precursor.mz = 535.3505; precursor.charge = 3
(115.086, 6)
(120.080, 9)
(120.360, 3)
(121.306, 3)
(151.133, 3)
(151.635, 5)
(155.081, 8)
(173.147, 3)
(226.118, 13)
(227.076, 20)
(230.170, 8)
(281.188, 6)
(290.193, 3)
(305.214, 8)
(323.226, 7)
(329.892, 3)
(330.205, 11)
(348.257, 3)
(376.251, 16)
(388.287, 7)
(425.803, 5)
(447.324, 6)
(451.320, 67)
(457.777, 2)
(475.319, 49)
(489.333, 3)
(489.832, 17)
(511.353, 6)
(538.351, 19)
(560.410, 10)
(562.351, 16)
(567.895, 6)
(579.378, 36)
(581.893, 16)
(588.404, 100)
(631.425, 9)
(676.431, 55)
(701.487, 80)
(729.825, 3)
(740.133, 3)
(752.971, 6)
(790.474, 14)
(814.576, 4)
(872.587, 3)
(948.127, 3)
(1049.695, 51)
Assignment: [TMTpro]-AVILIGGPQK[TMTpro]
Conf.: 99%
Modified residues: a TMTpro tag on the N-terminus and a TMTpro tag on K10
Monoisotopic mass: 1603.0318 Da
Precursor error: -1.3 ppm
Matched intensity: 68%
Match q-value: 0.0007
Species: Rattus norvegicus
Neutral mass: 1603.030 Da
Residues the ladder does not order: none
Assignments: 155.081 = internal GP, 226.118 = internal PQ, 290.193 = y2++, 305.214 = cleaved tag, 330.205 = y3-NH3++, 348.257 = a1, 376.251 = b1, 447.324 = a2, 451.320 = y1, 475.319 = b2, 560.410 = a3, 562.351 = y2-NH3, 579.378 = y2, 588.404 = b3, 676.431 = y3, 701.487 = b4, 790.474 = y5, 814.576 = b5

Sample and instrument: Sample species: Rattus norvegicus. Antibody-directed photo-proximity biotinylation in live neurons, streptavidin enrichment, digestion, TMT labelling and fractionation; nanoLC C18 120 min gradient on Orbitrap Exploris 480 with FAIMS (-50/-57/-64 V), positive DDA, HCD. Sample details: material: primary neurons. Proteins were digested with trypsin. Instrument | Orbitrap Exploris 480. Charge deconvolution was applied to those fragments whose charge was readable.